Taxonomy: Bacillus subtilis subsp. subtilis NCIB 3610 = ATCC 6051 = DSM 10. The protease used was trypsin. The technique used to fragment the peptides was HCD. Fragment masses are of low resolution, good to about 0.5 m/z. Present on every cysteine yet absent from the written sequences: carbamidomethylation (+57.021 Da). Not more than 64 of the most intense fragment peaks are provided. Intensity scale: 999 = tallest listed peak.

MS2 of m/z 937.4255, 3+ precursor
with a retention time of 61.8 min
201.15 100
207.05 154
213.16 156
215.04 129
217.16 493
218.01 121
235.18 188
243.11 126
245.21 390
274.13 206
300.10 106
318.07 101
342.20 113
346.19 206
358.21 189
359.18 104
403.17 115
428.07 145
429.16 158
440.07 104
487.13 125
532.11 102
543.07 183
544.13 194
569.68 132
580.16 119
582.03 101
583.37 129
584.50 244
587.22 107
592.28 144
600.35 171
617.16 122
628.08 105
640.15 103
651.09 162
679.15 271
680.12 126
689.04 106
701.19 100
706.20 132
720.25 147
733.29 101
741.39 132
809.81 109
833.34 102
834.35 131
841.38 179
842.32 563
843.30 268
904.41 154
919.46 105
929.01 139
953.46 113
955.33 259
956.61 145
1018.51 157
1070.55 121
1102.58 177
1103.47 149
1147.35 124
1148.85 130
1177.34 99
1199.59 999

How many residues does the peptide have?
It has 23 residues.

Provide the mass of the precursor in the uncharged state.
By the relation M = (m/z − 1.00728) × 3, M is 2809.255 Da.

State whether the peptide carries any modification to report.
No, none.

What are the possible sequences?
FSETDMFGHMNNVTPFIYFEEVR, very strong, 99%

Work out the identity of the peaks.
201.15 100 ?
207.05 154 a2
213.16 156 ?
215.04 129 ?
217.16 493 b2-H2O
218.01 121 ?
235.18 188 b2
243.11 126 ?
245.21 390 ?
274.13 206 y2
300.10 106 ?
318.07 101 ?
342.20 113 ?
346.19 206 ?
358.21 189 ?
359.18 104 ?
403.17 115 y3
428.07 145 ?
429.16 158 ?
440.07 104 ?
487.13 125 ?
532.11 102 y4
543.07 183 ?
544.13 194 ?
569.68 132 ?
580.16 119 b5
582.03 101 ?
583.37 129 ?
584.50 244 ?
587.22 107 ?
592.28 144 b10++
600.35 171 y9++
617.16 122 ?
628.08 105 ?
640.15 103 ?
651.09 162 ?
679.15 271 y5
680.12 126 y5 13C
689.04 106 ?
701.19 100 ?
706.20 132 b12++
720.25 147 ?
733.29 101 ?
741.39 132 ?
809.81 109 ?
833.34 102 ?
834.35 131 ?
841.38 179 ?
842.32 563 y6
843.30 268 y6 13C
904.41 154 ?
919.46 105 b16-H2O++
929.01 139 ?
953.46 113 ?
955.33 259 y7
956.61 145 ?
1018.51 157 ?
1070.55 121 ?
1102.58 177 y8
1103.47 149 y8 13C
1147.35 124 ?
1148.85 130 ?
1177.34 99 ?
1199.59 999 y9

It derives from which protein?
Uncharacterized protein YsmA (ysmA, P11469), residues 28 to 50.

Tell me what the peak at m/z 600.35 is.
The m/z 600.35 peak is y9++, meaning the last 9 residues (PFIYFEEVR), charge 2+.